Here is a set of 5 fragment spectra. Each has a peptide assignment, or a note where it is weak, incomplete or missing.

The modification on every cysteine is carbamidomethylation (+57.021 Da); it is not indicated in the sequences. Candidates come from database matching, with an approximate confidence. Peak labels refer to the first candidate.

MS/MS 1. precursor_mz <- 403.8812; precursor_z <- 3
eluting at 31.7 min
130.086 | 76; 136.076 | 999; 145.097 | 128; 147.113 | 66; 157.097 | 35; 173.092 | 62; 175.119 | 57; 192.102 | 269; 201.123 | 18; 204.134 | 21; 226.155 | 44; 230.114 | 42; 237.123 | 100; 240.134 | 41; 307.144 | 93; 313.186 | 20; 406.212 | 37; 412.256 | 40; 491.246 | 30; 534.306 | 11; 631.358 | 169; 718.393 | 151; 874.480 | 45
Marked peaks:
130.09	y1-17
136.08	imm Y
145.10	internal TA-28
147.11	y1
157.10	internal GV
173.09	internal TA
226.16	internal PK
230.11	internal TAG
237.12	a2
307.14	y2
313.19	internal SPK
406.21	y3
412.26	internal VSPK
534.31	y4
631.36	y5
718.39	y6
874.48	y8
Top candidate: YTAGVSPKVCK
Reliability: 99%
Alternatives: none found
Modified residues: only the fixed ones | Mass error: -0.5 ppm | Matched intensity: 83% | Cleavages seen: 7 of 10 | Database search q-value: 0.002

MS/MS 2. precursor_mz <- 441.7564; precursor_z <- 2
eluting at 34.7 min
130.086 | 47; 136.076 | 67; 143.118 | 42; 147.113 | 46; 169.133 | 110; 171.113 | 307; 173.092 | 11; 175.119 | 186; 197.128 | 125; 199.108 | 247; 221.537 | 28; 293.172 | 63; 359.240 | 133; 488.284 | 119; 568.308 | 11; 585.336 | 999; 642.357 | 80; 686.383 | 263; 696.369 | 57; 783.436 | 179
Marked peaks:
169.13	a2
171.11	internal PT-28
175.12	y1
197.13	b2
199.11	internal PT
293.17	y5(2+)
359.24	y3
488.28	y4
568.31	y5-17
585.34	y5
686.38	y6
783.44	y7
Top candidate: VPTPEAIR
Reliability: 45%
Alternatives: VPPTEAIR, 30%
The order of two neighbouring residues is in doubt.

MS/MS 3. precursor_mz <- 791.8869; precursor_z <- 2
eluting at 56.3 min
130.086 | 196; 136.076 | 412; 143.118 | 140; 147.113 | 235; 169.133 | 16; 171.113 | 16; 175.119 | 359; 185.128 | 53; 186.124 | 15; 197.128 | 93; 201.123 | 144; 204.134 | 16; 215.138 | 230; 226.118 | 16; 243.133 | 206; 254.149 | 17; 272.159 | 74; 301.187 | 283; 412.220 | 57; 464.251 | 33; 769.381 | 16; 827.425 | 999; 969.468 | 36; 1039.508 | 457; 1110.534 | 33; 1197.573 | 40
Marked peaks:
130.09	y1-17
136.08	imm Y
147.11	y1
186.12	y2-18
204.13	y2
215.14	a2
243.13	b2
301.19	y3
464.25	y4
769.38	y7
969.47	y9
Top candidate: IEEELAEAAYYPGK
Reliability: 95%
Alternatives: none found
Modified residues: none | Mass error: +1.9 ppm | Matched intensity: 40% | Cleavages seen: 7 of 13 | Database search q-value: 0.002

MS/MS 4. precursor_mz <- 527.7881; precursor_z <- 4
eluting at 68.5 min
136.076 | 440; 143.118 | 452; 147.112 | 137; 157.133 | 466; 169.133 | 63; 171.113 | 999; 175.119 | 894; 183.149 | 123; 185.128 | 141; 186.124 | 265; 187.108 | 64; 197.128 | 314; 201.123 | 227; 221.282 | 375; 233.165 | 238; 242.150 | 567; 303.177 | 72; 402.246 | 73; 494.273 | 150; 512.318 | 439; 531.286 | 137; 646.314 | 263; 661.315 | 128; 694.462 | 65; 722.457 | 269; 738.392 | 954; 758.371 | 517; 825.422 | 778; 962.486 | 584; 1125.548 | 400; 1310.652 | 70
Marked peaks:
136.08	imm Y
143.12	a2
157.13	internal AI-28
171.11	b2
175.12	y1
185.13	internal AI
186.12	internal GK
187.11	internal SV
201.12	internal SL
242.15	b3
494.27	y4
738.39	y6
825.42	y7
962.49	y8
1125.55	y9
1310.65	y11
Top candidate: LGAIGSLSVGKYHSPFFATR
Reliability: 90%
Alternatives: none found
Modified residues: none | Mass error: +0.9 ppm | Matched intensity: 70% | Cleavages seen: 9 of 19 | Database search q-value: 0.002

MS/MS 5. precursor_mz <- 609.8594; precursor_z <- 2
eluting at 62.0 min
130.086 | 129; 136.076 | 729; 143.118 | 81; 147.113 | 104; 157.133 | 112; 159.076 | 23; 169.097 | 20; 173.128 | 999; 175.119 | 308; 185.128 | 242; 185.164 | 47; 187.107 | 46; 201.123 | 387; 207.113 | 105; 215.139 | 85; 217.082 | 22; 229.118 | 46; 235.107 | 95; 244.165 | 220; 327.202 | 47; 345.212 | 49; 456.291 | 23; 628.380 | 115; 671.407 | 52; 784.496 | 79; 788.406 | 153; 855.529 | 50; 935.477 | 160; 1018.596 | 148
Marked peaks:
130.09	y1-17
136.08	imm Y
147.11	y1
157.13	internal AI-28
173.13	a2
185.13	internal AI
201.12	b2
207.11	internal YA-28
215.14	internal IT
235.11	internal YA
244.17	y2
327.20	y3-18
345.21	y3
671.41	y6
784.50	y7
855.53	y8
1018.60	y9
Top candidate: TVYAIVNITPK
Reliability: 98%
Alternatives: none found
Modified residues: none | Mass error: +1.9 ppm | Matched intensity: 78% | Cleavages seen: 7 of 10 | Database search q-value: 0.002

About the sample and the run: The digesting enzyme was trypsin. Spectra were acquired on Q Exactive.